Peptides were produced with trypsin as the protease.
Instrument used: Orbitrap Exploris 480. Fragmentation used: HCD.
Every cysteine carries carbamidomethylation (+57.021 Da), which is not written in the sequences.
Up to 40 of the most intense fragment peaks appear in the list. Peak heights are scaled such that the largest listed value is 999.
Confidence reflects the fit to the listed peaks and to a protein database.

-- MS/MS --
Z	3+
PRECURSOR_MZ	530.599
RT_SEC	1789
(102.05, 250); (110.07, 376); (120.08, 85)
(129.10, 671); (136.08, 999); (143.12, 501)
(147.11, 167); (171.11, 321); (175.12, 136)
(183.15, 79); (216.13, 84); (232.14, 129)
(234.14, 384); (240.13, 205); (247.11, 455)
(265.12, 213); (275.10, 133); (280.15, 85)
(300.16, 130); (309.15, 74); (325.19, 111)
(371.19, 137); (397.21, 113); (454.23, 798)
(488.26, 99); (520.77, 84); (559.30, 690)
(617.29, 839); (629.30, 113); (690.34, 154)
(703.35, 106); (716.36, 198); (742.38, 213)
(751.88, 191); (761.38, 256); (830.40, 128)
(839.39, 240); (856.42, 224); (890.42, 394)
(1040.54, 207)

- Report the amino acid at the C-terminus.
  Lysine (K)

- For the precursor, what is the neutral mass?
  (m/z − 1.00728) × 3 = 1588.775 Da.

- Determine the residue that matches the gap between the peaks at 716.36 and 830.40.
  It works out to 114.04, which fits asparagine (N) (residue mass 114.04).

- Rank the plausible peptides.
  EYEKPLNVYGYSK
Reliability: 99%

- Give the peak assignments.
  * 102.05 = a1
* 129.10 = y1-H2O
* 136.08 = imm(Y)
* 147.11 = y1
* 216.13 = y2-H2O
* 234.14 = y2
* 265.12 = a2
* 275.10 = b2-H2O
* 309.15 = y5++
* 325.19 = PLN internal
* 397.21 = y3
* 454.23 = y4
* 520.77 = y9++
* 617.29 = y5
* 629.30 = b5-H2O
* 716.36 = y6
* 742.38 = b6-H2O
* 830.40 = y7
* 856.42 = b7-H2O
* 1040.54 = y9